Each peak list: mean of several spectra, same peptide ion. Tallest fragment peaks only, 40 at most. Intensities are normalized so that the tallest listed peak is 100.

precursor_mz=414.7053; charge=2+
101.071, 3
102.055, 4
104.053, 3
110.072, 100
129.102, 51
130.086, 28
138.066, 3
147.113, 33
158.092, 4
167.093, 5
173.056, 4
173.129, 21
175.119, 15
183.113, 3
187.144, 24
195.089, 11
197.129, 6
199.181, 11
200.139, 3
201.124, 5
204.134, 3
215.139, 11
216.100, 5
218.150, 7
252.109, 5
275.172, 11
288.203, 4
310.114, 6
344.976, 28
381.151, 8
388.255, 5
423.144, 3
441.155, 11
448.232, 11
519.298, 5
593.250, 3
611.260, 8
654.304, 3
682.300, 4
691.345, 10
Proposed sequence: HGN[Deamidated]MLGAK
Estimated probability: 0.99
Lower-ranked matches: none close
Chemical formula: C34H57N11O11S | Share of listed intensity explained: 65% | Bonds covered: 7 of 7 | Protein's organism: Escherichia coli | Residues the ladder does not order: none
What each peak is: [(110.072, "imm H"), (129.102, "y1-H2O"), (147.113, "y1"), (130.086, "y1-NH3"), (441.155, "b4"), (195.089, "b2"), (275.172, "y3"), (691.345, "y7"), (611.260, "b6"), (218.150, "y2"), (310.114, "b3"), (519.298, "y5"), (388.255, "y4"), (201.124, "y2-NH3"), (167.093, "a2"), (173.056, "internal GN[Deamidated]"), (682.300, "b7"), (593.250, "b6-H2O"), (104.053, "imm M"), (654.304, "a7"), (423.144, "b4-H2O"), (200.139, "y2-H2O")]

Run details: The sample is from Escherichia coli. Fragmentation used: HCD.